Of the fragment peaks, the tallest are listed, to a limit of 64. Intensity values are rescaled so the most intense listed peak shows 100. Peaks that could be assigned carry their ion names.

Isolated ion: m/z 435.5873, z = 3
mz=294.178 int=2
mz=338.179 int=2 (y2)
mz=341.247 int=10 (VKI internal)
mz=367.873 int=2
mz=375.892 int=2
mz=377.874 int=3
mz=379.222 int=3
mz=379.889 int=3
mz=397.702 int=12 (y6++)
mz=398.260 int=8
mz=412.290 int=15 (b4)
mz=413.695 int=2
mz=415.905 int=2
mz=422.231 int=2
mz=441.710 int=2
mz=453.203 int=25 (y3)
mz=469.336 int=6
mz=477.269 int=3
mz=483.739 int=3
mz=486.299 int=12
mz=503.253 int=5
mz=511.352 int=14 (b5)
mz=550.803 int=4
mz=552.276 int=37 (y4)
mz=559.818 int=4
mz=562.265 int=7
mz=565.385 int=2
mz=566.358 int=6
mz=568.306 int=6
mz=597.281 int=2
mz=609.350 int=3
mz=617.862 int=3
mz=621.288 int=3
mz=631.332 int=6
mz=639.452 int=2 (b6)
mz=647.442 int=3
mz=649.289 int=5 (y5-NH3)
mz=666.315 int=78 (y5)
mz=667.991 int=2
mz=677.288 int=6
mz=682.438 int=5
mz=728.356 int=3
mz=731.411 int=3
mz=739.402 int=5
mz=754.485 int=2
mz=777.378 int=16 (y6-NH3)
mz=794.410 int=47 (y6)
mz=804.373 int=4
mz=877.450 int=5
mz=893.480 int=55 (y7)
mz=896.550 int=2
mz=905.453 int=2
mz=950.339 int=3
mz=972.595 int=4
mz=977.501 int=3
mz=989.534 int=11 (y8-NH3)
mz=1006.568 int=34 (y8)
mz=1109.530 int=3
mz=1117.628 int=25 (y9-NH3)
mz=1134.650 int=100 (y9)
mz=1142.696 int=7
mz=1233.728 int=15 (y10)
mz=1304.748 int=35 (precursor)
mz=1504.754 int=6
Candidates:
- AVKIVKNVDRY (prob. 99%)
PTMs: none
Monoisotopic mass: 1303.7612 Da
Intensity explained: 76%
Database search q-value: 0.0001
Taxon: Homo sapiens
Neutral mass: 1303.740 Da

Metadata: Sampled organism(s): Homo sapiens. Experimental condition: material: pleural effusion cells; clinical group: epithelioid malignant pleural mesothelioma; extract: HLA class I peptides (W6/32 immunoprecipitation). Peptides analyzed as is, no protease digest. Run on Bruker Daltonics timsTOF series.